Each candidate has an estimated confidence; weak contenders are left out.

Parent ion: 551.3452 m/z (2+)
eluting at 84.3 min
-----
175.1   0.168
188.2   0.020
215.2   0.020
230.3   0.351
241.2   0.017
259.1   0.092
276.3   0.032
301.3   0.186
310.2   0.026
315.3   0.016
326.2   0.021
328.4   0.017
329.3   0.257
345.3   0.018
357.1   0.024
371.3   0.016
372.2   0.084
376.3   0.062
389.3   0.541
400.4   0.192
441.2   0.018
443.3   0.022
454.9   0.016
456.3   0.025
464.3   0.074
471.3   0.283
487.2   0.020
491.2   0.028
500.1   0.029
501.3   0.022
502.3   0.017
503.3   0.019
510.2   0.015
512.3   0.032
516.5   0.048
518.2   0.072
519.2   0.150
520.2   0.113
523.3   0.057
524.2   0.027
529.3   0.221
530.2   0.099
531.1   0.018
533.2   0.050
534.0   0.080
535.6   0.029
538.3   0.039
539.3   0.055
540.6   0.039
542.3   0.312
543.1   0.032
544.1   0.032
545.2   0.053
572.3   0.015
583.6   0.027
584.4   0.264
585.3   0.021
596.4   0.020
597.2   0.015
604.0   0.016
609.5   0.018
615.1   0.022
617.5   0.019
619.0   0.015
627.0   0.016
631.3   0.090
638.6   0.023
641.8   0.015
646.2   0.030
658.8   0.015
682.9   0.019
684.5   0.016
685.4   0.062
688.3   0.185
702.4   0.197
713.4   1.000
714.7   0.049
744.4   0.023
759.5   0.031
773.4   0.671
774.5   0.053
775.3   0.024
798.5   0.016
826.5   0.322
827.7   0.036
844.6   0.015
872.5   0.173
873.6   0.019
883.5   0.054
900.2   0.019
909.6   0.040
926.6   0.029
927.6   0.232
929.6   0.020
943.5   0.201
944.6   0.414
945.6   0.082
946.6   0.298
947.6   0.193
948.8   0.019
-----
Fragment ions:
713.4,b5
773.4,y7
389.3,y3
826.5,b6
542.3,prec-H2O++
471.3,b3
584.4,b4
329.3,b1
927.6,b7
702.4,y6
400.4,b2
301.3,a1
175.1,y1
259.1,y2-NH3
631.3,y5
372.2,a2 or y3-NH3
518.2,y4
774.5,y7 iso1
909.6,b7-H2O
827.7,b6 iso1
276.3,y2
443.3,a3
585.3,b4 iso1
Best hit: [TMT6plex]-VAAIELTR
Chance of being right: 0.99
Other candidates: none in contention
Molecular formula: C46[13C]4H89N12[15N]O14; Calculated monoisotopic mass: 1100.6756 Da; Precursor mass error: +0.2 ppm; Intensity explained: 55%; Bond coverage: 7 of 7; Taxon: Paratrimastix pyriformis; Residues whose order the peaks leave open: none

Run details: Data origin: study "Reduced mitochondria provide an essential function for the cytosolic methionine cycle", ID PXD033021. Origin (species): Paratrimastix pyriformis. Protease for the digest: trypsin. Instrument used: Orbitrap Fusion. Fragmentation used: CID. Low-resolution MS/MS; allow 0.5 m/z on fragment masses.